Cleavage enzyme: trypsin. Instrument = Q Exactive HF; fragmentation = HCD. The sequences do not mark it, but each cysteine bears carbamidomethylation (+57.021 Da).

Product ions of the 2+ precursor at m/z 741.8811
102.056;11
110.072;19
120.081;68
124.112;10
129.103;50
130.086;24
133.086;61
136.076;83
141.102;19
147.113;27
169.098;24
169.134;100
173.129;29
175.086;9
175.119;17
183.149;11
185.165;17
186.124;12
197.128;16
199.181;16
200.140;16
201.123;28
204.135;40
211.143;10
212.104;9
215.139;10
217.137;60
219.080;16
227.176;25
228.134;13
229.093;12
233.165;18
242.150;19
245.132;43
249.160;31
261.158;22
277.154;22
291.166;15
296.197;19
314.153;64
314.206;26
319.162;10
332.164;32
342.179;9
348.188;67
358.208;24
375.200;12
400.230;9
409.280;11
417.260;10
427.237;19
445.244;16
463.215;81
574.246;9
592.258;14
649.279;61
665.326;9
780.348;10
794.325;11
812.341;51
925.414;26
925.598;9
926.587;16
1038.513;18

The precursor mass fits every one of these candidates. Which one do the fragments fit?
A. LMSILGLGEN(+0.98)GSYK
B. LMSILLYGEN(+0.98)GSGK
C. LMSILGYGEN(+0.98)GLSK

B, which is LMSILLYGEN(+0.98)GSGK. Matched b and y fragment ions: 7 for A, 12 for B and 7 for C.

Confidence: secure
Annotated peaks:
- E immonium, 102.06
- y1-H2O, 129.10
- y1-NH3, 130.09
- Y immonium, 136.08
- y1, 147.11
- internal SI-CO, 173.13
- y2-H2O, 186.12
- internal IL-CO, 199.18
- internal SI, 201.12
- y2, 204.14
- a2, 217.14
- internal MS, 219.08
- internal IL, 227.18
- b2, 245.13
- internal LY-CO, 249.16
- internal LY, 277.15
- y3, 291.17
- internal SIL-H2O, 296.20
- b3-H2O, 314.15
- internal SIL, 314.21
- b3, 332.16
- y4, 348.19
- b4-H2O, 427.24
- b4, 445.24
- y5, 463.22
- y6-H2O, 574.25
- y6, 592.26
- y7, 649.28
- y8-H2O, 794.33
- y8, 812.34
- y10, 1038.51